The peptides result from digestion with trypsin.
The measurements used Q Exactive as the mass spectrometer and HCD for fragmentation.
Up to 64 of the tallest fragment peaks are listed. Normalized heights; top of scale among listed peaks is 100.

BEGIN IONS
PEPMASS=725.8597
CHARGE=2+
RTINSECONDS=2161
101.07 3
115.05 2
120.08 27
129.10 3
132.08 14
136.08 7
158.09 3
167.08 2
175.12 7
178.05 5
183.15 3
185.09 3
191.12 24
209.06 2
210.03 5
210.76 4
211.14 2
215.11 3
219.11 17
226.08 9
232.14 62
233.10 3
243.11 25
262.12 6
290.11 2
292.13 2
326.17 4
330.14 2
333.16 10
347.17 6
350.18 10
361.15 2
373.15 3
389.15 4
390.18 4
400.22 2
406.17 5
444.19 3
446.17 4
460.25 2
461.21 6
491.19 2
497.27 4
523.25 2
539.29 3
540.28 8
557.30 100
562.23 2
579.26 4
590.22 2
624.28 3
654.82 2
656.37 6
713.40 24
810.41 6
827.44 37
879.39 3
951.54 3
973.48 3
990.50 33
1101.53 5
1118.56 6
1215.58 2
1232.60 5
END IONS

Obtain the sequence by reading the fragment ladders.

Given a precursor m/z of 725.8597 and a charge of 2+, the neutral mass equals 1449.705 Da.

Stepping through the y ions from the C-terminus, beginning from water plus a proton (19.018):
y1 175.12: +156.10 = R
y2 232.14: +57.02 = G
y3 347.17: +115.03 = D
y4 460.25: +113.08 = L/I
y5 557.30: +97.05 = P
y6 656.37: +99.07 = V
y7 713.40: +57.03 = G
y8 827.44: +114.04 = N
y9 990.50: +163.06 = Y
y10 1118.56: +128.06 = Q
y11 1232.60: +114.04 = N
Subtract the last y ion from the whole peptide (MH+): 218.11 = maybe A + F; order not shown

Series: b; read from: N-terminus; start: a proton (1.007):
b2 219.11: +218.10 = maybe A + F; order not shown
b3 333.16: +114.05 = N
b4 461.21: +128.05 = Q
b5 624.28: +163.07 = Y

Reading, N- to C-terminus: [218.10]NQYNGVPLDGR (unresolved stretches are given as masses). Any L could be I.

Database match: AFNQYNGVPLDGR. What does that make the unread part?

218.10 = AF (calculated 218.106)
Whole peptide: calculated 1449.700 Da, measured 1449.705.

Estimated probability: 99%
Fragment matches: immonium Q 101.07, immonium F 120.08, immonium Y 136.08, y1-NH3 158.09, y1 175.12, int. PL-CO 183.15, a2 191.12, int. PL 211.14, y2-NH3 215.11, b2 219.11, y2 232.14, int. NQ 243.11, int. FN 262.12, int. QY 292.13, int. PLD 326.17, y3-NH3 330.14, b3 333.16, y3 347.17, int. FNQ 390.18, int. NQY 406.17, b4-NH3 444.19, y4 460.25, b4 461.21, y5-H2O 539.29, y5-NH3 540.28, y5 557.30, b5 624.28, y6 656.37, y7 713.40, y8-NH3 810.41, y8 827.44, y9-NH3 973.48, y9 990.50, y10-NH3 1101.53, y10 1118.56, y11-NH3 1215.58, y11 1232.60